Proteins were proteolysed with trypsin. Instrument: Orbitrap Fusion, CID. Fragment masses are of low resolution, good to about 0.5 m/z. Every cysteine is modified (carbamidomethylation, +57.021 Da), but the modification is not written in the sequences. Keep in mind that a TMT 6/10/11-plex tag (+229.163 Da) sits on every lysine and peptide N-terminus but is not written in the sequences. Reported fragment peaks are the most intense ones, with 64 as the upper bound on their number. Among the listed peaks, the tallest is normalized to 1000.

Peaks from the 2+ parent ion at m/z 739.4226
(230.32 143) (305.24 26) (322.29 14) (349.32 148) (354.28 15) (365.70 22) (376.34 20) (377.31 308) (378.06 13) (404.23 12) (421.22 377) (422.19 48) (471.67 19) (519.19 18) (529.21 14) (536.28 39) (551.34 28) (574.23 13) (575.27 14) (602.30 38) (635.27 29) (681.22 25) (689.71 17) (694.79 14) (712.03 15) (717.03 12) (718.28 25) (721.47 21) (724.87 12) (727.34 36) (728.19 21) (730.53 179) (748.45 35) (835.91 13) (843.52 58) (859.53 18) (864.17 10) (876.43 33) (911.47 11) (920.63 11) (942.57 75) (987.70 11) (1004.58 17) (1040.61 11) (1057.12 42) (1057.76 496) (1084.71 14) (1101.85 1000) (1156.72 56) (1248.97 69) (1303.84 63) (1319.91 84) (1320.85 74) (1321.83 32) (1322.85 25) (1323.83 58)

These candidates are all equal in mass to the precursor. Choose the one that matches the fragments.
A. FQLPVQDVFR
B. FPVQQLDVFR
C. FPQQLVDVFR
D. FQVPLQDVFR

C: FPQQLVDVFR. Matching the b and y ions to the spectrum gives 10 for A, 11 for B, 17 for C and 10 for D.

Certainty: 99%
Peak assignments: y2-NH3 at 305.24; a1 at 349.32; b1 at 377.31; y3 at 421.22; y3 iso1 at 422.19; y4 at 536.28; y9++ at 551.34; b3 at 602.30; y5 at 635.27; y6 at 748.45; b5 at 843.52; y7 at 876.43; b6 at 942.57; b7 at 1057.76; y9 at 1101.85; b8 at 1156.72; b9 at 1303.84